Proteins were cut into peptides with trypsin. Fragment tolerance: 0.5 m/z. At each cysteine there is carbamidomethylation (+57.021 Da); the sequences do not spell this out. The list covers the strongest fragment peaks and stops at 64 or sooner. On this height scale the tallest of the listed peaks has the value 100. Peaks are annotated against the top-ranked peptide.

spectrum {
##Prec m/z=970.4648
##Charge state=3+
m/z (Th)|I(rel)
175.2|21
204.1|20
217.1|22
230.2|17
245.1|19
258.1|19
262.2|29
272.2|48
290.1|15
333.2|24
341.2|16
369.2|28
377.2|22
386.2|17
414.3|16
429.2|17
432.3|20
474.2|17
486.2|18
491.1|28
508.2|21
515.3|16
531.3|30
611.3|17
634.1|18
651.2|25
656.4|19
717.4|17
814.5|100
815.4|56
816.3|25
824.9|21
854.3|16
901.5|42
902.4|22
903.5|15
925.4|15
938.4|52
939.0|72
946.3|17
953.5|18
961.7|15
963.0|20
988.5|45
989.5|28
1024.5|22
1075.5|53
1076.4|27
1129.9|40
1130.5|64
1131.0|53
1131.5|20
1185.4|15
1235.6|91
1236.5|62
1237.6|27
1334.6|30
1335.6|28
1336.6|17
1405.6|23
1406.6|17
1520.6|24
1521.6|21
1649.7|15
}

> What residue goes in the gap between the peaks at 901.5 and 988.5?
The gap is 87.0, which matches serine (S), residue mass 87.0.

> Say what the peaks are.
- 175.2: y1 +R
- 333.2: y3 +SA
- 432.3: y4 +V
- 531.3: y5 +V
- 717.4: y7 +SV
- 814.5: y8 +P
- 901.5: y9 +S
- 988.5: y10 +S
- 1075.5: y11 +S
- 1235.6: y12 +C
- 1334.6: y13 +V
- 1405.6: y14 +A
- 1520.6: y15 +D
- 824.9: y16²⁺ +K
- 946.3: y18²⁺ +LE
- 1130.5: y22²⁺
- 262.2: b2 +FN
- 377.2: b3 +D
- 491.1: b4 +N
- 651.2: b5 +C
- 961.7: b17²⁺
- 414.3: y4-H2O
- 245.1: b2-NH3
- 474.2: b4-NH3
- 634.1: b5-NH3
- 815.4: y8 iso1
- 902.4: y9 iso1
- 989.5: y10 iso1
- 1076.4: y11 iso1
- 1236.5: y12 iso1
- 1335.6: y13 iso1
- 1406.6: y14 iso1
- 1521.6: y15 iso1

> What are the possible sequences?
FNDNCPTAVLEKDAVCSSSPSVVVSAR (prob. 99%)